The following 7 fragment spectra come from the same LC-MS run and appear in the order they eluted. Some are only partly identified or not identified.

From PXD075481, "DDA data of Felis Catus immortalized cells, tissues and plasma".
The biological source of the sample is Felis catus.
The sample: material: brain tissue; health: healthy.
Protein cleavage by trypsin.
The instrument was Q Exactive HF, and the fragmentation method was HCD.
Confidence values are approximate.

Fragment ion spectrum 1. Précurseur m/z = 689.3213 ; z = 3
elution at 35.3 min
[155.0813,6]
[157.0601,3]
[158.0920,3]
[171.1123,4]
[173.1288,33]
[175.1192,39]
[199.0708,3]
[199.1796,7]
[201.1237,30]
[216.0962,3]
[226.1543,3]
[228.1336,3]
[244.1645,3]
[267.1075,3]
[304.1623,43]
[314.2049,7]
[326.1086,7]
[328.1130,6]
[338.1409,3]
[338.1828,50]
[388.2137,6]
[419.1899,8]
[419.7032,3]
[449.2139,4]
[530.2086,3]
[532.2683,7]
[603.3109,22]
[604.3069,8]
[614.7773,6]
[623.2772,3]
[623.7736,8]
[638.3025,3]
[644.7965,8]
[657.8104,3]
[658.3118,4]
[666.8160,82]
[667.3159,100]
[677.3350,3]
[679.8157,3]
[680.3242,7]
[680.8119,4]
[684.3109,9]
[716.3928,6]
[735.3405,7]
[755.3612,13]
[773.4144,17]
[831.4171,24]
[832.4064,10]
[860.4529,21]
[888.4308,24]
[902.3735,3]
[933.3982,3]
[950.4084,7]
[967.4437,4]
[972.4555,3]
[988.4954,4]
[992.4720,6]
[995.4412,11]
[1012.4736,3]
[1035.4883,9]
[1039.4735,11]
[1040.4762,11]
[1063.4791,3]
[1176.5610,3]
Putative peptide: KPDDVEAM(ox)SSQSGLALDER via the M+2 peak
ID confidence: 80%
Other possibilities: KPDDVEAM(ox)SSQ(deam)SGLALDER via the M+1 peak - 15%
Peak annotations under the best match: [(304.1623, "y2"), (175.1192, "y1"), (603.3109, "y5"), (860.4529, "y8"), (773.4144, "y7"), (755.3612, "b7"), (684.3109, "b6"), (419.1899, "y3"), (532.2683, "y4"), (716.3928, "y6"), (328.1130, "int(PDD)"), (988.4954, "y9"), (158.0920, "y1-NH3"), (530.2086, "b10-NH3²⁺"), (226.1543, "b2")]

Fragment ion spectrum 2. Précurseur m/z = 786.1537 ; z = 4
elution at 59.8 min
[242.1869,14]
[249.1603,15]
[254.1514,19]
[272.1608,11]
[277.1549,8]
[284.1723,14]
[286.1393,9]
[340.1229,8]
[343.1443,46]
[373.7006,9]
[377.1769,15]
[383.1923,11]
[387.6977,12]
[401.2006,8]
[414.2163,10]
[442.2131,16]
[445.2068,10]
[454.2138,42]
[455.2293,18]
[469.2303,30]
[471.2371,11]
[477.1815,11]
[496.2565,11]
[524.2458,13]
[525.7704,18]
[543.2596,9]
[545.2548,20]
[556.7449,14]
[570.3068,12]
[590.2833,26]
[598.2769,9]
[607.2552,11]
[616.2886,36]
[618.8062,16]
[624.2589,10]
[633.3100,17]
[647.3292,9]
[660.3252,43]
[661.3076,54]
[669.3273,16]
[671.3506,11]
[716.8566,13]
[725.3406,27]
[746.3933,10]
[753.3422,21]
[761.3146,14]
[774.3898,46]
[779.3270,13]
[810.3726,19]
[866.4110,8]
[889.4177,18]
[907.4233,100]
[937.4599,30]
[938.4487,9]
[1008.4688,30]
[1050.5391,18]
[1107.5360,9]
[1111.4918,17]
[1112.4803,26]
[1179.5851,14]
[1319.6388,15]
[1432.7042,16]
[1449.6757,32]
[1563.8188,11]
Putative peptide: ALSDHHIYLEGTLLKPNMVTPGHAC(cam)THK via the M+1 peak
ID confidence: 99%
Other possibilities: none
Bonds covered: 19 of 27; Residues whose order the peaks leave open: A1-S3, D4-H5, P16-M18, C25-T26, H27-K28
Peak annotations: [(907.4233, "y8"), (661.3076, "b6"), (774.3898, "b7"), (343.1443, "int(PNM)"), (660.3252, "b12-H2O²⁺"), (454.2138, "y8²⁺"), (616.2886, "y5"), (1449.6757, "y13"), (469.2303, "b8²⁺"), (937.4599, "b8"), (1008.4688, "y9"), (725.3406, "y13²⁺"), (753.3422, "y6"), (545.2548, "y4"), (254.1514, "b3-H2O"), (810.3726, "y7"), (1050.5391, "b9"), (525.7704, "b9²⁺"), (889.4177, "y8-H2O"), (633.3100, "a6"), (618.8062, "b11²⁺"), (442.2131, "int(PNMV)"), (669.3273, "b12²⁺"), (1319.6388, "b12-H2O"), (377.1769, "y6²⁺"), (249.1603, "int(IY-CO)"), (1179.5851, "b10"), (284.1723, "y2"), (242.1869, "int(LK)"), (524.2458, "b5"), (387.6977, "b7²⁺"), (471.2371, "int(KPNM)"), (1563.8188, "b14"), (272.1608, "b3"), (477.1815, "int(SDHH)"), (445.2068, "y8-H2O²⁺"), (624.2589, "int(PGHAC(cam)T)"), (414.2163, "int(HIY)"), (746.3933, "a7"), (598.2769, "y5-H2O"), (1107.5360, "y10"), (543.2596, "int(PNMVT)"), (340.1229, "int(SDH)"), (277.1549, "int(IY)"), (401.2006, "int(LEGT)")]

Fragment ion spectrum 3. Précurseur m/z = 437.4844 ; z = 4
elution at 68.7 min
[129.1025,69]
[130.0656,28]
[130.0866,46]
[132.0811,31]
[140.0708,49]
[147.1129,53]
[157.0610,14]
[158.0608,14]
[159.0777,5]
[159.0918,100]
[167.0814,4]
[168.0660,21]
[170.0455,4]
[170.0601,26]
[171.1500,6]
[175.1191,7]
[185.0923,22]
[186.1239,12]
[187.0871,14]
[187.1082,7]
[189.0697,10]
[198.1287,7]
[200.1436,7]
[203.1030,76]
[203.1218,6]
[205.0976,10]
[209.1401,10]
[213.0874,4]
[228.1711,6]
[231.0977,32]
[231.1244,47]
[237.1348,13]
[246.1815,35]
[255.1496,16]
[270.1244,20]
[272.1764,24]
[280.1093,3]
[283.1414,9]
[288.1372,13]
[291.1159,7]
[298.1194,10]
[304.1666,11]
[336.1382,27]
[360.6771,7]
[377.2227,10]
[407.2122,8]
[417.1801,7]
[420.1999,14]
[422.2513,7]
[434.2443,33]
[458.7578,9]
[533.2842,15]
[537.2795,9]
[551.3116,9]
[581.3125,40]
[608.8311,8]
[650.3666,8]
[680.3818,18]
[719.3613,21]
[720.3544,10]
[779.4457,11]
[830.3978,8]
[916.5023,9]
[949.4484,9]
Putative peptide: TEWLDGKHVVFGMVK via the M+1 peak
ID confidence: 99%
Other possibilities: none
Bonds covered: 12 of 14; Residues whose order the peaks leave open: T1-E2, G6-K7
Peak annotations: [(159.0918, "Imm-W"), (203.1030, "a2"), (129.1025, "y1-H2O"), (147.1129, "y1"), (130.0866, "y1-NH3"), (581.3125, "y5"), (246.1815, "y2"), (434.2443, "y4"), (231.0977, "b2"), (336.1382, "int(FGM)"), (680.3818, "y6"), (288.1372, "int(GMV)"), (237.1348, "int(HV)"), (186.1239, "int(GK)"), (779.4457, "y7"), (304.1666, "int(VFG)"), (209.1401, "int(HV-CO)"), (205.0976, "int(FG)"), (189.0697, "int(GM)"), (377.2227, "y3"), (949.4484, "b8-H2O"), (916.5023, "y8"), (551.3116, "y10²⁺"), (458.7578, "y8²⁺"), (608.8311, "y11²⁺"), (830.3978, "b7"), (417.1801, "b3"), (422.2513, "int(GKHV)"), (228.1711, "y2-H2O"), (213.0874, "b2-H2O")]

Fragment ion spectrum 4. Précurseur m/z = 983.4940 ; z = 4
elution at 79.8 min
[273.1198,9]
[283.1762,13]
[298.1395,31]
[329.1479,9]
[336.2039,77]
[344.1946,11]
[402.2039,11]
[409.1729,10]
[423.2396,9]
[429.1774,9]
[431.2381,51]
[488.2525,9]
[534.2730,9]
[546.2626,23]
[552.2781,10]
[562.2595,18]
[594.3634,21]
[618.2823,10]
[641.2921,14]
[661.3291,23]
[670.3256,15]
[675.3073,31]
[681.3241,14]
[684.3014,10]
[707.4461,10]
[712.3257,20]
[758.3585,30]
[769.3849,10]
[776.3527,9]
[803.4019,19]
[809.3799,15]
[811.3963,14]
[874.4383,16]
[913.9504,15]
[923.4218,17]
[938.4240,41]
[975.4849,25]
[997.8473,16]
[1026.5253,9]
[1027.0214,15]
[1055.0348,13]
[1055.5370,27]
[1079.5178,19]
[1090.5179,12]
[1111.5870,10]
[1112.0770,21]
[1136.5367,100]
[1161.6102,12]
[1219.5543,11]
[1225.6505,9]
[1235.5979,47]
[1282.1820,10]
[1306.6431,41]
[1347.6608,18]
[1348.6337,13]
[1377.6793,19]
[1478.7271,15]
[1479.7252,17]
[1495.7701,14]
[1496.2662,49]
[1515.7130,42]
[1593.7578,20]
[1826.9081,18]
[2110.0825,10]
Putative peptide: VHVSEEGAEPEAMLQVLGPKPTLPAGAEDTAKEDAANR via the M+3 peak
ID confidence: 60%
Other possibilities: VHVSEEGAEPEAMLQ(deam)VLGPKPTLPAGAEDTAKEDAANR via the M+2 peak - 40%
Peak annotations under the best match: [(336.2039, "b3"), (431.2381, "y4"), (1496.2662, "y29²⁺ isotope"), (1515.7130, "y15"), (938.4240, "b9"), (675.3073, "y6"), (298.1395, "int(AEP)"), (758.3585, "y15²⁺"), (1055.5370, "y21²⁺ isotope"), (975.4849, "y9"), (546.2626, "y5"), (803.4019, "y7"), (1826.9081, "y18"), (874.4383, "y8"), (1027.0214, "y20²⁺ isotope"), (913.9504, "y18²⁺"), (670.3256, "int(PEAMLQ)"), (809.3799, "b8"), (1495.7701, "y29²⁺"), (681.3241, "b6"), (283.1762, "int(GPK)"), (1055.0348, "y21²⁺"), (1090.5179, "y10"), (1219.5543, "y11"), (402.2039, "y7²⁺"), (552.2781, "b5"), (618.2823, "b12²⁺"), (1282.1820, "b25-H2O²⁺"), (1111.5870, "y22²⁺"), (423.2396, "b4"), (488.2525, "y9²⁺"), (329.1479, "y6-H2O²⁺"), (1026.5253, "y20²⁺"), (534.2730, "b5-H2O")]

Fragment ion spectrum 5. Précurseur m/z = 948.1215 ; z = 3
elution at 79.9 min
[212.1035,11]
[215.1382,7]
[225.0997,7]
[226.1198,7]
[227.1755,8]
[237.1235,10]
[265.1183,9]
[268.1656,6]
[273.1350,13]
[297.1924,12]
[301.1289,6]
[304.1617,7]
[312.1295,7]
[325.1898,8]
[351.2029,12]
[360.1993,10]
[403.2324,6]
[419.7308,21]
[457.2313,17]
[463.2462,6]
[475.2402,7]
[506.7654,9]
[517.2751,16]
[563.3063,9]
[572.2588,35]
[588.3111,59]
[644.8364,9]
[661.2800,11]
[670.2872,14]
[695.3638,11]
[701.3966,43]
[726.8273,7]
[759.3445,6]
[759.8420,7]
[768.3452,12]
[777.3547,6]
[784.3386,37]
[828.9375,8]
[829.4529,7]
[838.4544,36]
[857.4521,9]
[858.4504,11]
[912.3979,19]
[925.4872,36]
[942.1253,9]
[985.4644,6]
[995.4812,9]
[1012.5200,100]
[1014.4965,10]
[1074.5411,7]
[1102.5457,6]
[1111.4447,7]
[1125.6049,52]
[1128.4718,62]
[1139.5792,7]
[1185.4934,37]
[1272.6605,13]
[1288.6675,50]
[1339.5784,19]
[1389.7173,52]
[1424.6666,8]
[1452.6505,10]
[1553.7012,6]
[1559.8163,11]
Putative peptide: NWRDPDQTDGPGLTYLSSHIANVER via the M+1 peak
ID confidence: 99%
Other possibilities: none
Bonds covered: 20 of 24; Residues whose order the peaks leave open: N1-W2, P5-D6, T8-D9, E24-R25
Peak annotations: [(1012.5200, "y9"), (1128.4718, "b9"), (588.3111, "y5"), (1125.6049, "y10"), (1389.7173, "y12"), (1288.6675, "y11"), (701.3966, "y6"), (1185.4934, "b10"), (784.3386, "b6"), (838.4544, "y7"), (925.4872, "y8"), (572.2588, "b4"), (419.7308, "y7²⁺"), (912.3979, "b7"), (1339.5784, "b12"), (457.2313, "b3"), (517.2751, "y4"), (670.2872, "b12²⁺"), (273.1350, "a2"), (351.2029, "y6²⁺"), (768.3452, "b14-H2O²⁺"), (695.3638, "y12²⁺"), (212.1035, "int(GPG)"), (661.2800, "b12-H2O²⁺"), (1559.8163, "y14"), (237.1235, "int(TY-CO)"), (1452.6505, "b13"), (857.4521, "y16²⁺"), (265.1183, "int(TY)"), (644.8364, "y11²⁺"), (563.3063, "y10²⁺"), (942.1253, "precursor-NH3³⁺"), (506.7654, "y9²⁺"), (828.9375, "y15²⁺"), (325.1898, "int(GPGL)"), (1424.6666, "a13"), (304.1617, "y2"), (726.8273, "b13²⁺"), (1111.4447, "b9-NH3"), (215.1382, "int(LT)"), (225.0997, "int(SH)"), (312.1295, "int(SSH)"), (403.2324, "y3"), (1553.7012, "b14"), (777.3547, "b14²⁺"), (301.1289, "b2"), (463.2462, "y8²⁺"), (268.1656, "int(PGL)")]

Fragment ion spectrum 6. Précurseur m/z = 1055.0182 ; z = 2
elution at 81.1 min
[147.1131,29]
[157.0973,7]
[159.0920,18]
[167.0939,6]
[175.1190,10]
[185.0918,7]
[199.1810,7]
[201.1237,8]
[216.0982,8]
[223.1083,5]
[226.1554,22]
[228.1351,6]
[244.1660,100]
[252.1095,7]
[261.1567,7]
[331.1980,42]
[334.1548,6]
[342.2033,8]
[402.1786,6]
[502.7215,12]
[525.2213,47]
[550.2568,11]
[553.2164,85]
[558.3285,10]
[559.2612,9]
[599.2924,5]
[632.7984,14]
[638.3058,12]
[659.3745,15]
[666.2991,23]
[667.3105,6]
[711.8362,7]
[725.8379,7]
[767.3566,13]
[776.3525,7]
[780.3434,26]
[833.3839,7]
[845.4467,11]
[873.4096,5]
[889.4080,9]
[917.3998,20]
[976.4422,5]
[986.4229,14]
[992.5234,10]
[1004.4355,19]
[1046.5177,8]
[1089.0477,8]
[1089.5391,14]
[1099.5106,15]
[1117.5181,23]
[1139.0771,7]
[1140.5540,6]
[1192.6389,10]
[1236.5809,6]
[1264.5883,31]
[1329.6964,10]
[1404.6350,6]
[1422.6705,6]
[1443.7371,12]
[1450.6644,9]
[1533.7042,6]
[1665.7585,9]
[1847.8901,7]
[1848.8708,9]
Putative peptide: FN(-nh3)GGGHINHSIFWTNLSPK
ID confidence: 70%
Other possibilities: none
Peak annotations: [(244.1660, "y2"), (553.2164, "b6"), (525.2213, "a6"), (331.1980, "y3"), (1264.5883, "b12"), (147.1131, "y1"), (780.3434, "b8"), (1117.5181, "b11"), (666.2991, "b7"), (226.1554, "y2-H2O"), (917.3998, "b9"), (1004.4355, "b10"), (159.0920, "Imm-W"), (659.3745, "y6"), (1099.5106, "b11-H2O"), (986.4229, "b10-H2O"), (632.7984, "b12²⁺"), (767.3566, "b14-H2O²⁺"), (1443.7371, "y12"), (502.7215, "b10²⁺"), (638.3058, "a7"), (845.4467, "y7"), (550.2568, "b11-H2O²⁺"), (1192.6389, "y10"), (1329.6964, "y11"), (992.5234, "y8"), (558.3285, "y5"), (1665.7585, "b15"), (889.4080, "a9"), (559.2612, "b11²⁺"), (1450.6644, "b13"), (201.1237, "int(SI)"), (216.0982, "int(TN)"), (725.8379, "b13²⁺"), (157.0973, "int(SP-CO)"), (252.1095, "int(NH)"), (833.3839, "b15²⁺"), (185.0918, "int(SP)"), (334.1548, "int(FW)"), (228.1351, "int(IN)"), (1422.6705, "a13"), (402.1786, "int(WTN)"), (1533.7042, "b14-H2O"), (976.4422, "a10")]

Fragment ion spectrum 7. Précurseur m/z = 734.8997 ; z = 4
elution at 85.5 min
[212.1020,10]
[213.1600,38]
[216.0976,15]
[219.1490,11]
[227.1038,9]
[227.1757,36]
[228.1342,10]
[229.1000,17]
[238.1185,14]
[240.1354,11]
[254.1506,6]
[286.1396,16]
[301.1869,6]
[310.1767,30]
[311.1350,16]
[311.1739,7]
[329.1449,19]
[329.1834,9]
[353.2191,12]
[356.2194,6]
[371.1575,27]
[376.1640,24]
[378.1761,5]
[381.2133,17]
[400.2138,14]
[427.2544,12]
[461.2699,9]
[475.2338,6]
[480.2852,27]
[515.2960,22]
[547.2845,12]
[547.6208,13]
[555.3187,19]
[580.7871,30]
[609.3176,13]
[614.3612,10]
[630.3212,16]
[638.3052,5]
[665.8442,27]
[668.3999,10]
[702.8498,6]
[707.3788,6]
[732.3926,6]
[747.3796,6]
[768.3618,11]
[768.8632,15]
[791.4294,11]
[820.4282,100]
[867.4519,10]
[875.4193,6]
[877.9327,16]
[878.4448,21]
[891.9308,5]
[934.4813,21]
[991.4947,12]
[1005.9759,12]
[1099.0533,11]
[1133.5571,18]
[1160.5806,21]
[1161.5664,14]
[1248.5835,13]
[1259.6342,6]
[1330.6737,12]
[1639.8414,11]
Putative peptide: LLEAQIATGGIIDPEESHRLPVDVAYK via the M+2 peak
ID confidence: 99%
Other possibilities: none
Bonds covered: 13 of 26; Residues whose order the peaks leave open: A7-I11, P14-E15, E16-L20, P21-D23, Y26-K27
Peak annotations: [(820.4282, "y14²⁺"), (227.1757, "b2"), (310.1767, "y2"), (480.2852, "y4"), (934.4813, "y16²⁺"), (555.3187, "b5"), (329.1449, "int(EAQ)"), (381.2133, "y3"), (877.9327, "y15²⁺"), (311.1350, "int(EAQ-H2O)"), (286.1396, "int(DVA)"), (216.0976, "int(TGG)"), (547.6208, "y14³⁺ isotope"), (547.2845, "y14³⁺"), (427.2544, "b4"), (1639.8414, "y14"), (791.4294, "y7"), (668.3999, "b6"), (228.1342, "int(GGI)"), (329.1834, "int(TGGI)"), (356.2194, "b3"), (707.3788, "y12²⁺")]